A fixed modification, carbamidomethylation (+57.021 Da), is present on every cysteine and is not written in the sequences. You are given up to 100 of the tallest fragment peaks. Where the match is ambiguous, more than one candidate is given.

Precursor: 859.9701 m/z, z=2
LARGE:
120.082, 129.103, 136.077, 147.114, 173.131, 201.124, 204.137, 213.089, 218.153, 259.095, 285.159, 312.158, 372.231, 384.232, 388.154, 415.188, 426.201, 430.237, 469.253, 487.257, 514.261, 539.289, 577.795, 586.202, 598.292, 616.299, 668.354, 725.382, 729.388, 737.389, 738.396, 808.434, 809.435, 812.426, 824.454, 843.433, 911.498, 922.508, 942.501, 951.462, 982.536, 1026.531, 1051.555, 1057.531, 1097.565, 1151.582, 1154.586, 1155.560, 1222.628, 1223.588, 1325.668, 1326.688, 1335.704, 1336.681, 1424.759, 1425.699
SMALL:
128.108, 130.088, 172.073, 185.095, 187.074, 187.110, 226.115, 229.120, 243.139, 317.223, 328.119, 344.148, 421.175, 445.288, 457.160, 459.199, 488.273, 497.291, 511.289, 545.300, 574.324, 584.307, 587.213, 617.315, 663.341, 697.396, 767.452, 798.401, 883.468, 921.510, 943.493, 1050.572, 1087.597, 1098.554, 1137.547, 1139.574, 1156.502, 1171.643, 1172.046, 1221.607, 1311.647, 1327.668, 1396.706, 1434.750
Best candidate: NGLVIASLENYSPVSR
ID confidence: 75%
Lower-ranked matches: none
Observed mass: 1717.926 Da
What each peak is:
m/z 545.300: y5
m/z 951.462: y8 +ENY
m/z 1151.582: y10 +SL
m/z 1222.628: y11 +A
m/z 1335.704: y12 +I
m/z 668.354: y12²⁺
m/z 1434.750: y13 +V
m/z 172.073: b2 +NG
m/z 285.159: b3 +L
m/z 384.232: b4 +V
m/z 136.077: imm Y

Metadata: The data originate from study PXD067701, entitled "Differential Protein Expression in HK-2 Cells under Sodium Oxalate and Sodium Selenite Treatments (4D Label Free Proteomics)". Derived from Homo sapiens. Sample conditions: strain: HK-2; material: cells. Digestion protease: trypsin. Fragment spectra were generated by HCD and measured on Q Exactive.